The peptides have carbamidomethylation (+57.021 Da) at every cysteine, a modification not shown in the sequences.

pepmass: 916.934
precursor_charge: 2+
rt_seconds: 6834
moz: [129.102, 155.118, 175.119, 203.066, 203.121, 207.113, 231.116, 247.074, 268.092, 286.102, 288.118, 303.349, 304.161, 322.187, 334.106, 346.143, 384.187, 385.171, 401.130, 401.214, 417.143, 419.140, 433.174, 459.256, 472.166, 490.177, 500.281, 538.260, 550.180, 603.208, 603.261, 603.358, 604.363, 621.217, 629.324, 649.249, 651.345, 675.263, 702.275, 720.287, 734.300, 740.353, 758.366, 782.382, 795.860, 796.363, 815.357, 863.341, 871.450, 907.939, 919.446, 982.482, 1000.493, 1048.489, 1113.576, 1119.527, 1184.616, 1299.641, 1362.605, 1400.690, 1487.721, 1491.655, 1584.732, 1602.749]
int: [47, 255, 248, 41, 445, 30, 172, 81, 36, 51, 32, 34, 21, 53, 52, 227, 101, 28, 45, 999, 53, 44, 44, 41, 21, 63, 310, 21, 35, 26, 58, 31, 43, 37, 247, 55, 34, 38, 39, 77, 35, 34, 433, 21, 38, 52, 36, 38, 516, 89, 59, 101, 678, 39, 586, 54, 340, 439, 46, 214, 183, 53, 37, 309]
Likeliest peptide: VMDSTDALELES[Formyl]IPER
Certainty: probable, 90%
Also possible: none found
Theoretical neutral mass: 1831.8510 Da
Matched intensity: 78%
Cleavages seen: 13 of 15
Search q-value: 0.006
Measured neutral mass: 1831.853 Da
Fragment annotation: y3 at 401.214 | y8 at 1000.493 | y9 at 1113.576 | y7 at 871.450 | a2 at 203.121 | y11 at 1299.641 | y6 at 758.366 | y10 at 1184.616 | y14 at 1602.749 | y1 at 175.119 | y5 at 629.324 | b3 at 346.143 | y12 at 1400.690 | y13 at 1487.721 | b2 at 231.116 | y8-18 at 982.482 | y3-17 at 384.187 | internal-MD at 247.074 | b7 at 720.287 | b6 at 649.249 | internal-MDS at 334.106 | b4 at 433.174 | internal-DSTD at 419.140 | internal-DS at 203.066 | b7-18 at 702.275 | y14-18 at 1584.732 | b8-18 at 815.357 | y6-18 at 740.353 | internal-TDA at 288.118 | y2 at 304.161

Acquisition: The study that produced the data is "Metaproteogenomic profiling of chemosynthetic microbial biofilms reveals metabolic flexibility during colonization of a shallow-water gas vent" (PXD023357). enzyme=trypsin.